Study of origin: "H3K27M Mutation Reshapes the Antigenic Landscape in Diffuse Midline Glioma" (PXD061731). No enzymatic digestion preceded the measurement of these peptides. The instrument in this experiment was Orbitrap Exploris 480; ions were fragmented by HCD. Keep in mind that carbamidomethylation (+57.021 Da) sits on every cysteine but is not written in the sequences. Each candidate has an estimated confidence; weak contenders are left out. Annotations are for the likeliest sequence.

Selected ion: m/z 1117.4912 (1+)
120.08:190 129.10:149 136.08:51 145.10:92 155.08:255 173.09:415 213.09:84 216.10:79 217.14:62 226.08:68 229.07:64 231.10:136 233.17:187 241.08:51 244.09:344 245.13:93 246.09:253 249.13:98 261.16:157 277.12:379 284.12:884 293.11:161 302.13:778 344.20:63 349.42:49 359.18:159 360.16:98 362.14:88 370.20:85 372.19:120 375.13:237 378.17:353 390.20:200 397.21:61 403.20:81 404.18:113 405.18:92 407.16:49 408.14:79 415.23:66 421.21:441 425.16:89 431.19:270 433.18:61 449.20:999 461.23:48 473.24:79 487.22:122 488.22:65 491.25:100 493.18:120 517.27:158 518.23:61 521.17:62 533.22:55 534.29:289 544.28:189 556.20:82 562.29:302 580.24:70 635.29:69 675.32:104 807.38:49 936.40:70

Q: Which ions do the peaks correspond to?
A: imm. F (120.08), imm. Y (136.08), a(2) (145.10), b(2) (173.09), y(2)-H2O (293.11), b(3) (302.13), IMN internal (359.18), TEF-H2O internal (360.16), EFI-H2O internal (372.19), MNE internal (375.13), TEF internal (378.17), EFI internal (390.20), y(3)-H2O (407.16), a(4) (421.21), y(3) (425.16), b(4)-H2O (431.19), b(4) (449.20), IMNE internal (488.22), TEFI internal (491.25), a(5) (534.29), b(5)-H2O (544.28), y(4) (556.20), b(5) (562.29), b(6)-H2O (675.32), b(7) (807.38), b(8) (936.40)

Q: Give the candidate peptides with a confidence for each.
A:
1. ATEFIMNEY (prob. 0.99)

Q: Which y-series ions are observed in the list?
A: y3 and y4.

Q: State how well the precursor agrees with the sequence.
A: The theoretical m/z is 1117.4870, which gives an error of +3.7 ppm.

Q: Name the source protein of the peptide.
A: Cytoplasmic dynein 1 heavy chain 1 (DYNC1H1, Q14204), residues 3596 to 3604.